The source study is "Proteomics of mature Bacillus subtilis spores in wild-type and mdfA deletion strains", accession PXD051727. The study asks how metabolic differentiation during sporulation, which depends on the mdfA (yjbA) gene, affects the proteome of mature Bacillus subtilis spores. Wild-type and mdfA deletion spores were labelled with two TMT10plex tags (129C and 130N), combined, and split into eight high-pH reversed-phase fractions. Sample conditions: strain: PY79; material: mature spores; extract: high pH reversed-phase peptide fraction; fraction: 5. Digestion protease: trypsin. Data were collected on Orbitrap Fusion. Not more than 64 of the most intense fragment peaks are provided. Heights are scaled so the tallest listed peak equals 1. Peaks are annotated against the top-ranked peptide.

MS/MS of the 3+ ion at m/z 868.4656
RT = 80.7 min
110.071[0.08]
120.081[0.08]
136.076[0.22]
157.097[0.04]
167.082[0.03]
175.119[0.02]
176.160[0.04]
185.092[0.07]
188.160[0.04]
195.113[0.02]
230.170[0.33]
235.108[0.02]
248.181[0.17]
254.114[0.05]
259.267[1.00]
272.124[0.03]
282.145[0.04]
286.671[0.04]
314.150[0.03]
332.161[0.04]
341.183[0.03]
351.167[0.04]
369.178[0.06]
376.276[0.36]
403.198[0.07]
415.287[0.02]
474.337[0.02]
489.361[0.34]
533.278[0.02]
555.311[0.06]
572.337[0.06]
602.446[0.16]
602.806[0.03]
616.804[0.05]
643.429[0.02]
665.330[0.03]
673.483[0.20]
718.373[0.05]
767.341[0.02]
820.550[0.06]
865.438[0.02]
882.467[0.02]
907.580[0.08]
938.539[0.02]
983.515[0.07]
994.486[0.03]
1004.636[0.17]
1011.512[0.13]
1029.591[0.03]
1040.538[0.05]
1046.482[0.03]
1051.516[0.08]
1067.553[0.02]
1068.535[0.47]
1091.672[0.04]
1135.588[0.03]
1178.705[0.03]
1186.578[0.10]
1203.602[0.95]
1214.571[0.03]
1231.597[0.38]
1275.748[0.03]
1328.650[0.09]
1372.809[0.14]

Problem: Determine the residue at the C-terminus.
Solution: The residue is lysine (K).

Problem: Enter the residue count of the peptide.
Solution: 19 amino acid residues.

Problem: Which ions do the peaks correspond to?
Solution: immonium F at 120.081, immonium Y at 136.076, internal PS-CO at 157.097, internal PS-H2O at 167.082, internal PS at 185.092, internal PP at 195.113, intact tag at 230.170, internal SF at 235.108, internal PSS-H2O at 254.114, internal PSS at 272.124, internal PPS at 282.145, b3++ at 286.671, internal PSF-H2O at 314.150, internal PSF at 332.161, internal PPSS at 369.178, y1+ at 376.276, internal PSFA at 403.198, y2+ at 489.361, b3-NH3+ at 555.311, b3+ at 572.337, y3+ at 602.446, y4+ at 673.483, b4-NH3+ at 718.373, y5+ at 820.550, b5-NH3+ at 865.438, b5+ at 882.467, y6+ at 907.580, a6+ at 983.515, b6-NH3+ at 994.486, y7+ at 1004.636, b6+ at 1011.512, a7+ at 1040.538, b7-NH3+ at 1051.516, b7+ at 1068.535, y8+ at 1091.672, y9+ at 1178.705, a8+ at 1203.602, b8-NH3+ at 1214.571, b8+ at 1231.597, y10+ at 1275.748, b9+ at 1328.650, y11+ at 1372.809

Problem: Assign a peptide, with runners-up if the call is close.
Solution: {"[+229.1629]-ARDYFEGYPPSSPSFAILK[+229.1629]": "99%"}

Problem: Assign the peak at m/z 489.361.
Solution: The ion observed at m/z 489.361 is y2+. It represents the last 2 residues (LK), charge 1+.

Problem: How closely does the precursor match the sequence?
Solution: Referenced to the computed m/z of 868.4685, the error is -3.4 ppm.